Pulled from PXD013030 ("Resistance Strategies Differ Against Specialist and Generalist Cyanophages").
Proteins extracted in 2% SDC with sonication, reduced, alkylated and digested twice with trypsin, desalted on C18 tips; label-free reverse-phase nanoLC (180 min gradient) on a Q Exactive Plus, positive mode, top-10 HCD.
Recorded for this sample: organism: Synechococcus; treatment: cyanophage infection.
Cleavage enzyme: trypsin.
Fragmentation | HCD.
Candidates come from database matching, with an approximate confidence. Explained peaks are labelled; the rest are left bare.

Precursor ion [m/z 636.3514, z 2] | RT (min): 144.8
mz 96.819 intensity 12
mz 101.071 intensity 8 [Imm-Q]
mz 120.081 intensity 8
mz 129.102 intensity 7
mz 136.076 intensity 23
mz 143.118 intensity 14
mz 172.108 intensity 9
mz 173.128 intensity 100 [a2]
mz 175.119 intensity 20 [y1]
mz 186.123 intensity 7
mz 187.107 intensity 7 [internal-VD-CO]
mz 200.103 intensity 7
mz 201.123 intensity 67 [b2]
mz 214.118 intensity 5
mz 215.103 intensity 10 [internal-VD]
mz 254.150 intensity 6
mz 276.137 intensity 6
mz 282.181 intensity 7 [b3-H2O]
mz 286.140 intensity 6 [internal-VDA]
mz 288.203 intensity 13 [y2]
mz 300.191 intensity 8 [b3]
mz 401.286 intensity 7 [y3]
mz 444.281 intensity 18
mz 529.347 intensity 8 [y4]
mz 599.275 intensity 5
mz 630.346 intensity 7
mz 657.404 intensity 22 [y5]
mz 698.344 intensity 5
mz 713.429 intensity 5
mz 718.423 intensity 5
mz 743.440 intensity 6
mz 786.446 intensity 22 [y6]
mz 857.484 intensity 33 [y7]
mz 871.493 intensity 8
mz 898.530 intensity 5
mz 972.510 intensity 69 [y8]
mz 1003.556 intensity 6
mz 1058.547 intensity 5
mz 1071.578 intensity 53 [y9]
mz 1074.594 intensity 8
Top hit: SIVDAEQQLLR 0.99
Calculated monoisotopic mass: 1270.6881 Da
Precursor mass error: +0.1 ppm
Backbone bonds with an ion: 9 of 10
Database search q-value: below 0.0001
Residues whose order the peaks leave open: S1-I2